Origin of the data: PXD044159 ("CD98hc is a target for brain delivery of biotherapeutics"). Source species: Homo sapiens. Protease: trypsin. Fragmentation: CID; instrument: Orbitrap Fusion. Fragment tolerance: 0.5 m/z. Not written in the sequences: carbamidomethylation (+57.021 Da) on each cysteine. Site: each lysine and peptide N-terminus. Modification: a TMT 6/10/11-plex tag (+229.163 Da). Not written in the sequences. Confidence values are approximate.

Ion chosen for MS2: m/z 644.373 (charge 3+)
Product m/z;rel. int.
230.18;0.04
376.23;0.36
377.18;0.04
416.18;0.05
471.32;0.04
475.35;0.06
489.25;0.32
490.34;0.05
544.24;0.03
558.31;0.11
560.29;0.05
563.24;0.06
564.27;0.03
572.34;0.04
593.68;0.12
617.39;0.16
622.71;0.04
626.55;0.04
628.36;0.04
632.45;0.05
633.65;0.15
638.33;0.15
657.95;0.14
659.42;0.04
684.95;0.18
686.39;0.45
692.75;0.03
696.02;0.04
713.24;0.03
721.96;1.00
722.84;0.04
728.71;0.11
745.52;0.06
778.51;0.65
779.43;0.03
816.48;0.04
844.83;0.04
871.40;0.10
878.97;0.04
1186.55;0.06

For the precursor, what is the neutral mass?
1930.097 Da, i.e. (m/z − 1.00728) × 3.

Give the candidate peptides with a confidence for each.
  LVADENPFAQGALK - 99%

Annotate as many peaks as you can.
376.23 [y1+], 489.25 [y2+], 560.29 [y3+], 617.39 [y4+], 816.48 [y6+], 628.36 [b4+], 871.40 [b6+], 558.31 [b8++], 1186.55 [b9+], 593.68 [b9++], 657.95 [b10++], 686.39 [b11++], 721.96 [b12++], 778.51 [b13++], 471.32 [y2-H2O+], 638.33 [p-H2O+++], 377.18 [y1+ isotope], 490.34 [y2+ isotope]

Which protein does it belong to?
Gelsolin (GSN, P06396), residues 314 to 327.